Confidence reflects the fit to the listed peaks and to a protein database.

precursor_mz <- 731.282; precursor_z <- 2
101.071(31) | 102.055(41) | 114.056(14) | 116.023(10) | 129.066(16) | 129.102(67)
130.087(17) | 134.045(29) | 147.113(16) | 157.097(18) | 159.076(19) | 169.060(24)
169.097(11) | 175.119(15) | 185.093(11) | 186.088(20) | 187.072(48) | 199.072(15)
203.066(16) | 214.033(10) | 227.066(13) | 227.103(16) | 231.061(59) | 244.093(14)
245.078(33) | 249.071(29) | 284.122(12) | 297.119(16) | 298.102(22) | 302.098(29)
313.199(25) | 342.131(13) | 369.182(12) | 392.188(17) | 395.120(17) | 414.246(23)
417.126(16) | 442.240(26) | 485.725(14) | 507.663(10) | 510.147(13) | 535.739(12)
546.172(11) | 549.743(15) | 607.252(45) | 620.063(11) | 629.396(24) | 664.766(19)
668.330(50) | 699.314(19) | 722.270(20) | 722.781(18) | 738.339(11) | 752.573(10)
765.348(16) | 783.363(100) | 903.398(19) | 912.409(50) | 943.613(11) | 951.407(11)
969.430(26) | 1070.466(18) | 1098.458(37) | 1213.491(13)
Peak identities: 134.045 [y1]; 249.071 [y2]; 157.097 [b1]; 313.199 [b2]; 442.240 [b3]; 668.330 [b5]; 783.363 [b6]; 392.188 [b6++]; 912.409 [b7]; 969.430 [b8]; 1098.458 [b9]; 549.743 [b9++]; 1213.491 [b10]; 607.252 [b10++]; 664.766 [b11++]; 231.061 [y2-H2O]; 765.348 [b6-H2O]; 951.407 [b8-H2O]; 129.102 [a1]; 414.246 [a3]; 159.076 [int EG-CO]; 169.060 [int EG-H2O]; 187.072 [int EG]; 227.066 [int ED-H2O]; 227.103 [int EP]; 245.078 [int ED]; 302.098 [int DEG]; 342.131 [int PED]; 417.126 [int GEDD]; 102.055 [imm(E)]
Plausible peptides:
#1 (fo)-KREPEDEGEDDD: highly likely
PTMs: formylation on the N-terminus | Intensity explained: 64% | Cleavages seen: 10 of 11

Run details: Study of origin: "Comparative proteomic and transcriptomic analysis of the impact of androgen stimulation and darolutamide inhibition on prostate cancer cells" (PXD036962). Sample organism: Homo sapiens. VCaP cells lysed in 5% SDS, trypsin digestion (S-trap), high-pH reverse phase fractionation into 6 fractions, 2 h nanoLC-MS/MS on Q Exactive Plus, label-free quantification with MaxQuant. Sample conditions: strain: VCaP; material: prostate cancer cell line. Proteolysis was carried out with trypsin. Acquisition details: instrument Q Exactive Plus, fragmentation HCD.